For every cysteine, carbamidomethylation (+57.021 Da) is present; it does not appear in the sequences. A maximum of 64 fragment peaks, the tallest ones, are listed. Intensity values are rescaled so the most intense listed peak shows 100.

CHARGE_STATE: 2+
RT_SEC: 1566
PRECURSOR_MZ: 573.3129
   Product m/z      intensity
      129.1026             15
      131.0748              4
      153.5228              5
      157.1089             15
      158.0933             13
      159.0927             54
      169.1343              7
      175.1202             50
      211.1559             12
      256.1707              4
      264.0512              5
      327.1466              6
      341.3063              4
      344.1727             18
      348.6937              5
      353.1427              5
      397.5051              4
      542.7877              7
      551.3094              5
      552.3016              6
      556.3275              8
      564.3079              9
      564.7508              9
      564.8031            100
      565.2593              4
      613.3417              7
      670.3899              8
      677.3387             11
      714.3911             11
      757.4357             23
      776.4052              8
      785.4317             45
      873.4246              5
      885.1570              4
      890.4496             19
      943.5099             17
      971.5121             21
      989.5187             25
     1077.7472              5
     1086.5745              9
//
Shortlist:
1) RVNVSGTAWR | near certain
Modified residues: none; Elemental formula: C49H80N18O14; Monoisotopic mass: 1144.6101 Da; Intensity explained: 79%; Bond coverage: 9 of 9; Measured neutral mass: 1144.611 Da; Order not fixed by the main ion series: none
Assigned peaks: 175.1202 = y1; 677.3387 = y6; 776.4052 = y7; 890.4496 = y8; 989.5187 = y9; 556.3275 = b5; 613.3417 = b6; 714.3911 = b7; 785.4317 = b8; 971.5121 = b9; 157.1089 = y1-18; 158.0933 = y1-17; 344.1727 = y2-17; 873.4246 = y8-17; 348.6937 = b7-18(2+); 757.4357 = a8; 943.5099 = a9; 564.3079 = prec-18(2+); 564.8031 = prec-17(2+); 159.0927 = imm W

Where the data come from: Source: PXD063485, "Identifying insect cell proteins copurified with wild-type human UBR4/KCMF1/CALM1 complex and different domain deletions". The analysed material came from Trichoplusia ni. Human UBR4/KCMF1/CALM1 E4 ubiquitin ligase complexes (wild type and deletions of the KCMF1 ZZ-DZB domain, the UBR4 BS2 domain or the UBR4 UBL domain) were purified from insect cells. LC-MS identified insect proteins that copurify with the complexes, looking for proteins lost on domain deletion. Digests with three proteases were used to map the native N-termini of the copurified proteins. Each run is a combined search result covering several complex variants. Recorded for this sample: strain: High Five cells; material: purified recombinant human UBR4/KCMF1/CALM1 complex with copurified insect proteins; extract: HisTrap affinity and size-exclusion purification. Digestion enzyme: trypsin. The mass spectrometer used was Orbitrap Exploris 480, with HCD as the fragmentation method.